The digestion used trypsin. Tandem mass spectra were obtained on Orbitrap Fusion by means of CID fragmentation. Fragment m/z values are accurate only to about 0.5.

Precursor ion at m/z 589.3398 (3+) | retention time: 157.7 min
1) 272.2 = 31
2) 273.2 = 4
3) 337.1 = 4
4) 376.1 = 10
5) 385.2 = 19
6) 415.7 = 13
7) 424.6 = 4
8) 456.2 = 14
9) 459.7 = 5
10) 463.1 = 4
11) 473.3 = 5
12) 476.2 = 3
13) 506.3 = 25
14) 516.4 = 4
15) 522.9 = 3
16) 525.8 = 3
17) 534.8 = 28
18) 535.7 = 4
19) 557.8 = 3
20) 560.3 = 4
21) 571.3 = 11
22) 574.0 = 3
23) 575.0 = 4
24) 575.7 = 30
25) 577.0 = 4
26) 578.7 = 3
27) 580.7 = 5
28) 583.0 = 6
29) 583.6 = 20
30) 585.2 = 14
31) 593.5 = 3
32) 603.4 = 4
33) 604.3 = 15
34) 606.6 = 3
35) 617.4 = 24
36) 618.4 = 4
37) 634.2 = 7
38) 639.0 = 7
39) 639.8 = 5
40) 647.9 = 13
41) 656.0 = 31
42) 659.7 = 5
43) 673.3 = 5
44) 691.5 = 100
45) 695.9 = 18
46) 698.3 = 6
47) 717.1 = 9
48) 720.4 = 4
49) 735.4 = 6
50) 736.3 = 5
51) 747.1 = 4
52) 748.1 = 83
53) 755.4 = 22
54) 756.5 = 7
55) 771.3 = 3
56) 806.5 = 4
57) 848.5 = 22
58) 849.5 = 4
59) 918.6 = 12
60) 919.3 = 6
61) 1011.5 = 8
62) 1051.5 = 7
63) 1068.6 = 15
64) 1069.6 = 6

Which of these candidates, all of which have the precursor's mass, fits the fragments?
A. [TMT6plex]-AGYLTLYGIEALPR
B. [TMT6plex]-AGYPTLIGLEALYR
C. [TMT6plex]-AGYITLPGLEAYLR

A - [TMT6plex]-AGYLTLYGIEALPR.

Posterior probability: 0.99
Assigned peaks:
272.2: y2
385.2: y3
456.2: y4
585.2: y5
755.4: y7
918.6: y8
459.7: y8²⁺
516.4: y9²⁺
735.4: b5
848.5: b6
1011.5: b7
506.3: b7²⁺
1068.6: b8
534.8: b8²⁺
656.0: b10²⁺
691.5: b11²⁺
748.1: b12²⁺
695.9: y12-H2O²⁺
617.4: b4-NH3
583.6: parent-H2O³⁺
618.4: b4-NH3 13C
756.5: y7 13C
849.5: b6 13C
1069.6: b8 13C